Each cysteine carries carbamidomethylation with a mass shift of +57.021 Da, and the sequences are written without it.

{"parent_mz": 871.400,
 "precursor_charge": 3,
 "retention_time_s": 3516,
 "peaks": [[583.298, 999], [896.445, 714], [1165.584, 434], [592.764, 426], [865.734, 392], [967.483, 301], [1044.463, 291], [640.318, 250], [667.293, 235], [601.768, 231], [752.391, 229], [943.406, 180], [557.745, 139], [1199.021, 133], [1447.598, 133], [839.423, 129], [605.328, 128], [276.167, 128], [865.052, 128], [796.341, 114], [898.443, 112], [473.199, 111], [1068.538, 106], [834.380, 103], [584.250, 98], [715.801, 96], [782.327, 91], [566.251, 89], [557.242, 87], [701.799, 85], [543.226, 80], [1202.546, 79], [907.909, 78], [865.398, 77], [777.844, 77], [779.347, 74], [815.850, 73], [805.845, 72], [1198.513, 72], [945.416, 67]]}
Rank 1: EIHNCQYVSAMNPTAGSFTIDTR 99%
Molecular formula: C110H170N32O38S2
Calculated mass: 2611.1795 Da
Backbone bonds with an ion: 14 of 22
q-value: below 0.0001
Order taken from the database: E1-Q6, T19-D21, T22-R23
Assigned peaks: 276.167 (y2), 605.328 (y5), 752.391 (y6), 839.423 (y7), 896.445 (y8), 967.483 (y9), 1068.538 (y10), 1165.584 (y11), 583.298 (y11++), 640.318 (y12++), 782.327 (b6), 473.199 (b7++), 1044.463 (b8), 566.251 (b9++), 1202.546 (b10), 601.768 (b10++), 667.293 (b11++), 1447.598 (b12), 557.242 (b9-H2O++), 557.745 (b9-NH3++), 592.764 (b10-H2O++), 715.801 (b12-NH3++), 865.398 (prec-H2O+++), 865.734 (prec-NH3+++)

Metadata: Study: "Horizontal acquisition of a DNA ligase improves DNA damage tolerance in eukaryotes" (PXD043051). Source species: Adineta vaga. The sample: material: whole animal soluble protein extract. Enzymatic digestion was performed using trypsin. Instrument: timsTOF Pro.